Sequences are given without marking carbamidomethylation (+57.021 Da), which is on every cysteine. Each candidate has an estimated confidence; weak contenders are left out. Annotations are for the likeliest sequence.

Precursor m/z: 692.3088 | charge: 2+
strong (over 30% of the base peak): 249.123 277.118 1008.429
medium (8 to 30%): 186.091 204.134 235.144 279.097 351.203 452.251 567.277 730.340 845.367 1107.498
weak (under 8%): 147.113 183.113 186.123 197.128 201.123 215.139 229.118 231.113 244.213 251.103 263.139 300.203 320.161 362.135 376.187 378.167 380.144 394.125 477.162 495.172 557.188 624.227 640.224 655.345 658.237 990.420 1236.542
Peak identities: y1+ 147.113 | y2+ 204.134 | y3+ 351.203 | y4+ 452.251 | y5+ 567.277 | y6+ 730.340 | y7+ 845.367 | y8+ 1008.429 | y9+ 1107.498 | y10+ 1236.542 | b2+ 277.118 | b3+ 376.187 | y2-H2O+ 186.123 | y8-H2O+ 990.420 | a2+ 249.123 | internal EV-CO 201.123 | internal EV 229.118 | internal VY-CO 235.144 | internal YD-CO 251.103 | internal VY 263.139 | internal YD 279.097 | internal YDT-H2O 362.135 | internal VYD 378.167 | internal YDT 380.144 | internal DYD 394.125 | internal DYDT 495.172 | internal YDYD 557.188
Proposed peptide: FEVYDYDTFGK 99%
Molecular formula: C66H86N12O21
Share of listed intensity explained: 90%
Cleavages seen: 10 of 10
Protein's organism: Entamoeba histolytica
Neutral mass: 1382.603 Da
Order taken from the database: none

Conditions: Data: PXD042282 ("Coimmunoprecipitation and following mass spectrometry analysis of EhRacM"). The specimen is from Entamoeba histolytica HM-1:IMSS. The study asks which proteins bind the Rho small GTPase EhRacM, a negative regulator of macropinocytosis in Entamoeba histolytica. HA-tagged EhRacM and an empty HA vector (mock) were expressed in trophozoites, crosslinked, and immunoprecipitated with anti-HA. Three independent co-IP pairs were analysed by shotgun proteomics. The protease here was trypsin. Note that the instrument was Orbitrap Fusion Lumos.